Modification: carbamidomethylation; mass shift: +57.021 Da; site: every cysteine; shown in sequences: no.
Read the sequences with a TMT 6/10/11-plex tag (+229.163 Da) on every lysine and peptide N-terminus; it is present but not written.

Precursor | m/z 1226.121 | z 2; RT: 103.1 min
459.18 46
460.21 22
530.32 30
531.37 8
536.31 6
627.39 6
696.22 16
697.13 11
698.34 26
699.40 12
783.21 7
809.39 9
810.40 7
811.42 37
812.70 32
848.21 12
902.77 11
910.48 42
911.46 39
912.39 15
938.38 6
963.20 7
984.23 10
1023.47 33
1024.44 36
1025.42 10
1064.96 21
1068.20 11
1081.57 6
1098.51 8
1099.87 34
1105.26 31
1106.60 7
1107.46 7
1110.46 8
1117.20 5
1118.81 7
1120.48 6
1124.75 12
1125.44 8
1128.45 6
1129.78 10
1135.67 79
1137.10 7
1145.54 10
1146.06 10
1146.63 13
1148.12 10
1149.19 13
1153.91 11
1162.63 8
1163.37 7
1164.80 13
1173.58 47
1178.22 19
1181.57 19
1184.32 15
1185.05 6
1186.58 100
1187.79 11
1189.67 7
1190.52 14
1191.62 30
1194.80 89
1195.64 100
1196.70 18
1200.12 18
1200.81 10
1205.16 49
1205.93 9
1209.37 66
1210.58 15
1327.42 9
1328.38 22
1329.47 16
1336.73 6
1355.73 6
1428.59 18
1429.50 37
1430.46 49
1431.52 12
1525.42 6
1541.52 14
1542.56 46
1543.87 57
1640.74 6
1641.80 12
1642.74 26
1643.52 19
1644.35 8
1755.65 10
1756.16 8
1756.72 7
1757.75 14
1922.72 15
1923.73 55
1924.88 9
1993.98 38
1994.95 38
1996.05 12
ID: NDAPALVITTQCEICCK
Estimated probability: 0.99
Alternative assignments: nothing close
Mods: only the fixed ones | Chemical formula: C97[13C]8H177N25[15N]2O33S3 | Matched intensity: 18% | Backbone bonds with an ion: 13 of 16 | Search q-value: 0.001 | From protein: Intermembrane lipid transfer protein VPS13A (Vps13a, Q5H8C4) | Taxon: Mus musculus | Measured neutral mass: 2450.227 Da | Order not fixed by the main ion series: N1-D2, T10-Q11, C16-K17
Peak annotations: b2 (459.18), b3 (530.32), b3 isotope (531.37), y2 (536.31), b4 (627.39), y3 (696.22), b5 (698.34), b5 isotope (699.40), y4 (809.39), b6 (811.42), b7 (910.48), y5 (938.38), b8 (1023.47), y6-NH3 (1081.57), y6 (1098.51), b9-H2O (1106.60), b9-NH3 (1107.46), b9 (1124.75), y8 (1327.42), b11-NH3 (1336.73), y9 (1428.59), y11 (1640.74), b13 (1642.74)

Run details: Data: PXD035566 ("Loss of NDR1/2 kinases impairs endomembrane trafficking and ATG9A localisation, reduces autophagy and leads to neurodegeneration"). The sample was obtained from Mus musculus. Recorded for this sample: strain: C57BL/6J background; material: hippocampus; time: postnatal day 20; extract: total proteome (phospho-enrichment flow-through), high-pH reversed-phase fraction; tmt mix: 5 control and 5 Ndr1/2 double knockout hippocampi; fraction: high-pH fraction 4. Protease used: trypsin. The fragmentation method was CID, and the measurements were made on Orbitrap Eclipse. Fragments were measured at unit resolution, so match them within 0.5 m/z.